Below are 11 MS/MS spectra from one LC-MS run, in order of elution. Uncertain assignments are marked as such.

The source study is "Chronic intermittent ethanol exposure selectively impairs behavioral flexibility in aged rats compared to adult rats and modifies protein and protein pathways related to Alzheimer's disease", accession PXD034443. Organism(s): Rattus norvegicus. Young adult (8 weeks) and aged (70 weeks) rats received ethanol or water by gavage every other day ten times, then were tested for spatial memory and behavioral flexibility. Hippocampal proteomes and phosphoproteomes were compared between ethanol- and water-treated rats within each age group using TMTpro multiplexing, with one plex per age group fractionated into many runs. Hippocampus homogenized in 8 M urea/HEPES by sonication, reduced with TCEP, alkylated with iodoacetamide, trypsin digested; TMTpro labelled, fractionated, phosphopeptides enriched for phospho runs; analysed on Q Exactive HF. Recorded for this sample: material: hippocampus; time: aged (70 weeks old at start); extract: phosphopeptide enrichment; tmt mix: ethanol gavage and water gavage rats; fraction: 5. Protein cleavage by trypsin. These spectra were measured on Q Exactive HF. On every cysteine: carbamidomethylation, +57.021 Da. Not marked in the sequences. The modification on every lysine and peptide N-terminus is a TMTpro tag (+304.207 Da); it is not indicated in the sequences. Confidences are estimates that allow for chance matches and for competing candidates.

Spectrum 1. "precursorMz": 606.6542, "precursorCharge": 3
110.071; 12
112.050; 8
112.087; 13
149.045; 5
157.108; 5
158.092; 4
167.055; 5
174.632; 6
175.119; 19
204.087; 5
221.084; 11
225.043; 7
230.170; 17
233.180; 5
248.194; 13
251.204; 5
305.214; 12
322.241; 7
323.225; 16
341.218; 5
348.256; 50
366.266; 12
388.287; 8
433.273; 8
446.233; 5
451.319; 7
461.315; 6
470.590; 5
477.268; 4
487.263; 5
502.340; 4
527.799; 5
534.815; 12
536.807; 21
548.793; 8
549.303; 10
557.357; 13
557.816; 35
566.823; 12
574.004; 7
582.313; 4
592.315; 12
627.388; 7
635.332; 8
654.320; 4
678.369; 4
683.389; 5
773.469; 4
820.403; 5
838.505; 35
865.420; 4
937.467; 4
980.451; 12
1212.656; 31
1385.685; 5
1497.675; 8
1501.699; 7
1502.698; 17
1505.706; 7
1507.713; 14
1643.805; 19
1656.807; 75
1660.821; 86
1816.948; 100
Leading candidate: QSDTEDGSSKR
How sure: good, 90%
Competing matches: none
Ions assigned: y1 = 175.12; y5 = 838.51; y6²⁺ = 477.27; y8²⁺ = 592.32; y10 = 1385.69; b1 = 433.27; b3 = 635.33; b5 = 865.42; b6 = 980.45; y1-H2O = 157.11; y1-NH3 = 158.09; immonium R-NH3 = 112.09; cleaved tag = 305.21

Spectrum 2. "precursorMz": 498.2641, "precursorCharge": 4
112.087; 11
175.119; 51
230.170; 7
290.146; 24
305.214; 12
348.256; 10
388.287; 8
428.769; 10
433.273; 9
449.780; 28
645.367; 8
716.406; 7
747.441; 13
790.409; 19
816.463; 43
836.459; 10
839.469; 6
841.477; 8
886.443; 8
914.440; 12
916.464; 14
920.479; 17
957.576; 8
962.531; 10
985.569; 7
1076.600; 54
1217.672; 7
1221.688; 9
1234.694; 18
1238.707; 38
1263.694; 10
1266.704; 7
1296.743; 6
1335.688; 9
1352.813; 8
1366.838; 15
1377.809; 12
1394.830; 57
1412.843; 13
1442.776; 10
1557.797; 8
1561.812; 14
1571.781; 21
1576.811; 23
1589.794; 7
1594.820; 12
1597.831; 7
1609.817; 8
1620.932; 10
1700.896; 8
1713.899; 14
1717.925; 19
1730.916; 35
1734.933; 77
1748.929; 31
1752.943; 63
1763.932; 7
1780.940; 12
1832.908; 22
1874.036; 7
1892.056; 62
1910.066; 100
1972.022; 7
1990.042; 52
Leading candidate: QTGRS[Phospho]PQKEDR
How sure: firm, 98%
Competing matches: none
Ions assigned: y1 = 175.12; y2 = 290.15; y6 = 1076.60; b1 = 433.27; b4 = 747.44; b5 = 914.44; b9 = 1700.90; b5-H3PO4 = 816.46; a5 = 886.44; p = 1990.04; immonium R-NH3 = 112.09; cleaved tag = 305.21

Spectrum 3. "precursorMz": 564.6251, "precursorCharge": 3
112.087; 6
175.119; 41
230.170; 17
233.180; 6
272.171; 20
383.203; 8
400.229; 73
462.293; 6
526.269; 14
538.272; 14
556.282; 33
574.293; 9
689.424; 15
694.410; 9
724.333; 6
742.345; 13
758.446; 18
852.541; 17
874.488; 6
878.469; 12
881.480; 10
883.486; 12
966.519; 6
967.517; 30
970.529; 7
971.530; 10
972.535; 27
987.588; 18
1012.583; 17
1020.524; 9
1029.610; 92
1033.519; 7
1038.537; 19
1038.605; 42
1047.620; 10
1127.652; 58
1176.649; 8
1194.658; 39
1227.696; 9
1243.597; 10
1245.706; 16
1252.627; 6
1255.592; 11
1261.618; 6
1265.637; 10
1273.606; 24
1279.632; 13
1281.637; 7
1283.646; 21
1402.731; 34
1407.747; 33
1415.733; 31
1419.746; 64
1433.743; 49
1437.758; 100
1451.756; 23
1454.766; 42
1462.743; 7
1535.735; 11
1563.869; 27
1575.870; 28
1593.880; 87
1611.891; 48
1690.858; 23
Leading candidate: KDADSS[Phospho]PQR
How sure: good, 85%
Competing matches: KDADS[Phospho]SPQR - speculative, 10%
Localization is not certain.
Ions assigned, taking the likeliest candidate: y1 = 175.12; y3 = 400.23; b2 = 852.54; b3²⁺ = 462.29; b4 = 1038.61; y3-NH3 = 383.20; y5-H3PO4 = 556.28; y7-H3PO4 = 742.35; b6-H3PO4 = 1194.66; immonium R-NH3 = 112.09

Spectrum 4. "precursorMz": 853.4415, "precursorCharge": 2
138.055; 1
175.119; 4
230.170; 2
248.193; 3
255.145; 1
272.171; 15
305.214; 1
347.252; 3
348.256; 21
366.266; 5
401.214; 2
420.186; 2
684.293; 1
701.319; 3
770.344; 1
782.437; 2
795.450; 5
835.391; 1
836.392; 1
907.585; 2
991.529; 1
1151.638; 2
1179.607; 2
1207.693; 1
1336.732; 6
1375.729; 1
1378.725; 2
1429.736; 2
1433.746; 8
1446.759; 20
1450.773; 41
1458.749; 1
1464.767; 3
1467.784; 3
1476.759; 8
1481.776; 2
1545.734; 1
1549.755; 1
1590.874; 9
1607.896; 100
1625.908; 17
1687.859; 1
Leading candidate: TKS[Phospho]NGEEPR
How sure: fair, 80%
Competing matches: T[Phospho]KSNGEEPR - speculative, 10%
Localization is not certain.
Ions assigned, taking the likeliest candidate: y1 = 175.12; y2 = 272.17; y3 = 401.21; y6 = 701.32; y2-NH3 = 255.15; y6-NH3 = 684.29; y7-H3PO4 = 770.34; b3-H3PO4 = 907.59; b6-H3PO4 = 1207.69; b7-H3PO4 = 1336.73; cleaved tag = 305.21

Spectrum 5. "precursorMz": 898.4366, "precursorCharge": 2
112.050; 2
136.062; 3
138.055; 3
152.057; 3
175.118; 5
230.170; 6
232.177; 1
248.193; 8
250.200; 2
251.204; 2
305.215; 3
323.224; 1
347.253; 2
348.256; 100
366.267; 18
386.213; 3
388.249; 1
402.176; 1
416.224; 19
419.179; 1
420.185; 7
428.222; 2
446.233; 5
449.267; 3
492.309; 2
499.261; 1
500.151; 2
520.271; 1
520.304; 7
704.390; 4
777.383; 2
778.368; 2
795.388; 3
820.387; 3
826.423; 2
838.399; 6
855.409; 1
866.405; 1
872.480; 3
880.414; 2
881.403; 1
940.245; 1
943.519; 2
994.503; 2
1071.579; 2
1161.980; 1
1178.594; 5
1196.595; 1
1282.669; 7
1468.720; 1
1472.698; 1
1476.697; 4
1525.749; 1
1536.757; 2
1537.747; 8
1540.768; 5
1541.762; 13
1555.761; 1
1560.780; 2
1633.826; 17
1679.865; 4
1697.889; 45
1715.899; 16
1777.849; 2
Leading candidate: GSAPSPAAQQT[Phospho]PGSR
How sure: firm, 99%
Competing matches: none
Ions assigned: y1 = 175.12; y4 = 416.22; b2 = 449.27; b3 = 520.30; b5 = 704.39; b7 = 872.48; b8 = 943.52; b9 = 1071.58; y5-H3PO4 = 499.26; y8-H3PO4 = 826.42; y10-H3PO4 = 994.50; y12-H3PO4 = 1178.59; b11-H3PO4 = 1282.67; a3 = 492.31; cleaved tag = 305.22

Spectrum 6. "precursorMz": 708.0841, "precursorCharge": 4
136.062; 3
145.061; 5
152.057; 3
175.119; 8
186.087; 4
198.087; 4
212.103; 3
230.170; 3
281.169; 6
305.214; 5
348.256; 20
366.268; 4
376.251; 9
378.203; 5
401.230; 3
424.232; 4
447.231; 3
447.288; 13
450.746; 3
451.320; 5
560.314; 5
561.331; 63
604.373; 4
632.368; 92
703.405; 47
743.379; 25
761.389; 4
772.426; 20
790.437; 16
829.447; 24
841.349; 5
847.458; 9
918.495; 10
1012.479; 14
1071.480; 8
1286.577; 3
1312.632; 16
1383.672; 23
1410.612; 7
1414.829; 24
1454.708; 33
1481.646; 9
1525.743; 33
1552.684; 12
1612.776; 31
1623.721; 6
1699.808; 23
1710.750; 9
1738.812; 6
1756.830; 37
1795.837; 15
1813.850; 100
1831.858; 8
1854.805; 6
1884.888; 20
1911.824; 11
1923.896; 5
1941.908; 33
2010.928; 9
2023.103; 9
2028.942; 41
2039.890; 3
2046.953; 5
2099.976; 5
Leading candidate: AANAASGAGGSSAAAGSRPGDGGS[Phospho]LGSGAR
How sure: firm, 98%
Competing matches: none
Ions assigned: y1 = 175.12; y5 = 447.23; y6 = 560.31; y9 = 841.35; y15 = 1410.61; y16 = 1481.65; y17 = 1552.68; y18 = 1623.72; y19 = 1710.75; y21 = 1854.81; y22 = 1911.82; y24 = 2039.89; b1 = 376.25; b2 = 447.29; b3 = 561.33; b4 = 632.37; b5 = 703.41; b6 = 790.44; b7 = 847.46; b8 = 918.50; y9-H3PO4 = 743.38; y12-H3PO4 = 1012.48; y15-H3PO4 = 1312.63; y16-H3PO4 = 1383.67; y17-H3PO4 = 1454.71; y18-H3PO4 = 1525.74; y19-H3PO4 = 1612.78; y20-H3PO4 = 1699.81; y21-H3PO4 = 1756.83; y22-H3PO4 = 1813.85; y23-H3PO4 = 1884.89; y24-H3PO4 = 1941.91; y26-H3PO4 = 2099.98; b6-H2O = 772.43; b7-H2O = 829.45; a1 = 348.26; a4 = 604.37; internal SG = 145.06; internal AN = 186.09; cleaved tag = 305.21

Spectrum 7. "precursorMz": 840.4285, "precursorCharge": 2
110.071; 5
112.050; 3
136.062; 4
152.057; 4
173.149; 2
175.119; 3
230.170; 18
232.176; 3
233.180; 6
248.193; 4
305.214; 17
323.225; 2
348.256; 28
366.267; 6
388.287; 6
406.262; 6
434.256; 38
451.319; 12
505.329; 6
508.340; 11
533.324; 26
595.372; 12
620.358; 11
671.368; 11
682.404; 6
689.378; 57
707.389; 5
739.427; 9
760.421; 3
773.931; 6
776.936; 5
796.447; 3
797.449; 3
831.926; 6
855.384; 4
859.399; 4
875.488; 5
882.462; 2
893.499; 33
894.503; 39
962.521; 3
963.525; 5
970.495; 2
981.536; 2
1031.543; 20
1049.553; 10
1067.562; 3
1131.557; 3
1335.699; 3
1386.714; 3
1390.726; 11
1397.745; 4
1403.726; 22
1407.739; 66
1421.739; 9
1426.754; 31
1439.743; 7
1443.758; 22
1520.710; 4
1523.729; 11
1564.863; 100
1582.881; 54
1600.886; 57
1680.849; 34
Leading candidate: EVSS[Phospho]PGGSSGK
How sure: firm, 99%
Competing matches: none
Ions assigned: y1 = 451.32; y2 = 508.34; y3 = 595.37; y4 = 682.40; y5 = 739.43; y6 = 796.45; y7 = 893.50; b1 = 434.26; b2 = 533.32; b3 = 620.36; y7-H2O = 875.49; y8-H3PO4 = 962.52; y9-H3PO4 = 1049.55; b4-H3PO4 = 689.38; b10-H3PO4 = 1131.56; a1 = 406.26; a2 = 505.33; cleaved tag = 305.21; y6+i = 797.45

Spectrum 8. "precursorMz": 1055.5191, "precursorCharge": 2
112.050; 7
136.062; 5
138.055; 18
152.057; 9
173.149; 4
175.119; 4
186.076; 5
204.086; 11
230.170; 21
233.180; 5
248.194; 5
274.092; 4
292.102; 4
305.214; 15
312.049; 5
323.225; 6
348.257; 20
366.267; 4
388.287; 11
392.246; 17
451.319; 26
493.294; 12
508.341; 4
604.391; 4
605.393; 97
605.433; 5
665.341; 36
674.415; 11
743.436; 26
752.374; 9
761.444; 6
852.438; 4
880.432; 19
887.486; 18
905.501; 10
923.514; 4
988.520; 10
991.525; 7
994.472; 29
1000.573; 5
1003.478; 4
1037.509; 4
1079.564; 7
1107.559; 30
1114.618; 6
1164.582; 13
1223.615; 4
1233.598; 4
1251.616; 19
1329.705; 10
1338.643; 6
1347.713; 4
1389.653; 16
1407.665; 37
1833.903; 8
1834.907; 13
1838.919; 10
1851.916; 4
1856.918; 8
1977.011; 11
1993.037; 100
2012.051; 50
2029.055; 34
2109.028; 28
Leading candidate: STGDSQNLGSSS[Phospho]PGK
How sure: firm, 99%
Competing matches: none
Ions assigned: y1 = 451.32; y2 = 508.34; y3 = 605.39; y7 = 1003.48; b1 = 392.25; b2 = 493.29; b4 = 665.34; b5 = 752.37; b6 = 880.43; b7 = 994.47; b8 = 1107.56; b9 = 1164.58; b10 = 1251.62; b11 = 1338.64; y4-H3PO4 = 674.42; y5-H3PO4 = 761.44; y7-H3PO4 = 905.50; y11-H3PO4 = 1347.71; b10-H2O = 1233.60; b12-H3PO4 = 1407.67; a6 = 852.44; a8 = 1079.56; a10 = 1223.62; cleaved tag = 305.21

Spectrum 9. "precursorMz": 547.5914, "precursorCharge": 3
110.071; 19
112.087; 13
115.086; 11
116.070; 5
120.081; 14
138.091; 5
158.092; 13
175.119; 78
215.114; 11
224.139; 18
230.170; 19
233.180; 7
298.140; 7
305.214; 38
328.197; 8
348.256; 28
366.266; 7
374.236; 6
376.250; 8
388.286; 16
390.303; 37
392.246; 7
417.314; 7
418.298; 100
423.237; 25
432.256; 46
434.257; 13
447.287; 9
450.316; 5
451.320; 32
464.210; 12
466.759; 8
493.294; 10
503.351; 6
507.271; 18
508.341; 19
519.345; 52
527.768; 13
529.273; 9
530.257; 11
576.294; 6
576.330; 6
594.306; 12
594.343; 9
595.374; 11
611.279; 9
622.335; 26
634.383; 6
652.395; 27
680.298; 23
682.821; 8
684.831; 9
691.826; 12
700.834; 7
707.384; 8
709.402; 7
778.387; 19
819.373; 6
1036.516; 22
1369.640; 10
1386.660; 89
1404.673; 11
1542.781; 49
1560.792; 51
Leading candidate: SDSLRS[Phospho]FSSDR
How sure: firm, 99%
Competing matches: none
Ions assigned: y1 = 175.12; y4 = 464.21; y5 = 611.28; b1 = 392.25; b2 = 507.27; b3 = 594.31; b4 = 707.38; y1-NH3 = 158.09; y6-H3PO4 = 680.30; y9-H3PO4 = 1036.52; b3-H2O = 576.29; b6-H3PO4²⁺ = 466.76; b10-H3PO4²⁺ = 684.83; immonium R-NH3 = 112.09; immonium F = 120.08; cleaved tag = 305.21

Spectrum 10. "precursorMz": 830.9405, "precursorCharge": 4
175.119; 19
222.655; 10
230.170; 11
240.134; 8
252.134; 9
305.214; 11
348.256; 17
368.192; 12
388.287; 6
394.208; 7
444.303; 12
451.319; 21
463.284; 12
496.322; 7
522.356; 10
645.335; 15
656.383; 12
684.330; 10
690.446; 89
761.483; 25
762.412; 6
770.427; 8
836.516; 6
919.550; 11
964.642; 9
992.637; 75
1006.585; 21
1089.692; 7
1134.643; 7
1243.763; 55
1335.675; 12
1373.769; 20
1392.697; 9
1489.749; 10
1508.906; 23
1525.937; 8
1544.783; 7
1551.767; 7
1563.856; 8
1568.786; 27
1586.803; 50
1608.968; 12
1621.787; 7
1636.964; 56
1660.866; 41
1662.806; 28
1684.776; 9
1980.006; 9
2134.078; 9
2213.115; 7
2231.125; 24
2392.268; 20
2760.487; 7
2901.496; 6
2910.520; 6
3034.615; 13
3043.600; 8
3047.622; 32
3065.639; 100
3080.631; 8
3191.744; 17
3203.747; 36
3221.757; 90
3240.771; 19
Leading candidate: GTPKPPGPPAQPPGPPNTSS[Phospho]NPDLRR
How sure: tentative, 45%
Competing matches: GTPKPPGPPAQPPGPPNTS[Phospho]SNPDLRR - speculative, 35%; GTPKPPGPPAQPPGPPNT[Phospho]SSNPDLRR - speculative, 20%
Localization is not certain.
Ions assigned, taking the likeliest candidate: y1 = 175.12; y3 = 444.30; y3²⁺ = 222.66; y5 = 656.38; y6 = 770.43; y15 = 1684.78; b2 = 463.28; b4 = 992.64; b5 = 1089.69; b7 = 1243.76; b10 = 1508.91; b11 = 1636.96; y12-H3PO4 = 1335.68; y13-H3PO4 = 1392.70; y14-H3PO4 = 1489.75; y15-H3PO4 = 1586.80; y19-H3PO4 = 1980.01; y21-H3PO4 = 2134.08; y22-H3PO4 = 2231.13; y24-H3PO4 = 2760.49; a4 = 964.64; a11 = 1608.97; p²⁺ = 1660.87; internal PPG = 252.13; internal PPAQ = 394.21; cleaved tag = 305.21

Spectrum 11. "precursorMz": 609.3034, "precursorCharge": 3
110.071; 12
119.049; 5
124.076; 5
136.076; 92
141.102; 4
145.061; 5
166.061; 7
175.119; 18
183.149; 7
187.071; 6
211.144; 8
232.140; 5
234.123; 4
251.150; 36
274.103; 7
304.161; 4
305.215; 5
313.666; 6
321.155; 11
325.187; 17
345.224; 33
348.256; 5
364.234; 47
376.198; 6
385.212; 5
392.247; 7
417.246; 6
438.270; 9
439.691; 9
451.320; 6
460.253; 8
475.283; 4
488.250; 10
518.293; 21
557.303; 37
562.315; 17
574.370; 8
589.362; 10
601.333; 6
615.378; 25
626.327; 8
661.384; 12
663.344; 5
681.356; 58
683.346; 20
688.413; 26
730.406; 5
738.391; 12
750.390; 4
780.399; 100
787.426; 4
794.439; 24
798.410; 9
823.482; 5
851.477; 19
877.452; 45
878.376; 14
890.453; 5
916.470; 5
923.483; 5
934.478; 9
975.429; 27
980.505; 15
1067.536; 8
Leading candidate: STS[Phospho]VSGEIYTLER
How sure: tentative, 45%
Competing matches: ST[Phospho]SVSGEIYTLER - tentative, 45%
Localization is not certain.
Ions assigned, taking the likeliest candidate: y1 = 175.12; y2 = 304.16; y3 = 417.25; y4 = 518.29; y5 = 681.36; y6 = 794.44; y7 = 923.48; y8 = 980.51; y9 = 1067.54; b1 = 392.25; y5-H2O = 663.34; b2-H2O = 475.28; b3-H3PO4 = 562.32; b4-H3PO4 = 661.38; b7-H3PO4 = 934.48; internal SGE = 274.10; immonium Y = 136.08; cleaved tag = 305.22